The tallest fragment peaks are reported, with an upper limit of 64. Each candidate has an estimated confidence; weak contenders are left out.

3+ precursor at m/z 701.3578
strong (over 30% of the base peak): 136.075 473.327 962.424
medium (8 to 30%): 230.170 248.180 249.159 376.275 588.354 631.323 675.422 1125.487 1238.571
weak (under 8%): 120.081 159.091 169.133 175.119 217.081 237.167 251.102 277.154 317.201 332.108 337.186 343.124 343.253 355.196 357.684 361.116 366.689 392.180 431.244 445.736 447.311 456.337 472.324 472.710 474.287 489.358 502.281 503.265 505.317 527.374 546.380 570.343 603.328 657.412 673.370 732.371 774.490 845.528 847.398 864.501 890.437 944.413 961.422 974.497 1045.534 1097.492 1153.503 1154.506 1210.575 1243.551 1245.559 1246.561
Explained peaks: 136.075 imm(Y); 217.081 int(TD); 230.170 cleaved tag; 237.167 y2^2+; 249.159 int(YL-CO); 277.154 int(YL); 317.201 b1; 332.108 int(TDD); 376.275 y1; 392.180 int(DYL); 431.244 b2; 473.327 y2; 474.287 a3; 502.281 b3; 570.343 y3-H2O; 588.354 y3; 603.328 a4; 631.323 b4; 732.371 b5; 847.398 b6; 864.501 y5; 944.413 b7-H2O; 962.424 b7; 1097.492 a8; 1125.487 b8; 1210.575 a9; 1238.571 b9
Peptide: [TMT6plex]-SNAETDDYLYLDPK[TMT6plex]
Probability: 99%
Mass error: -5.0 ppm
Explained intensity: 78%
Protein match: Protein sly1 homolog (Slh, Q24179)
Precursor neutral mass: 2101.052 Da

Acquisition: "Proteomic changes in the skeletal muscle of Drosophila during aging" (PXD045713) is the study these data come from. Sample organism: Drosophila melanogaster. The sample: run type: fraction series; strain: w1118; material: thorax (skeletal muscle), male; mixed conditions: age 1 week and 8 weeks; fraction: 3. Enzyme: trypsin. Instrument = Orbitrap Fusion; fragmentation = HCD.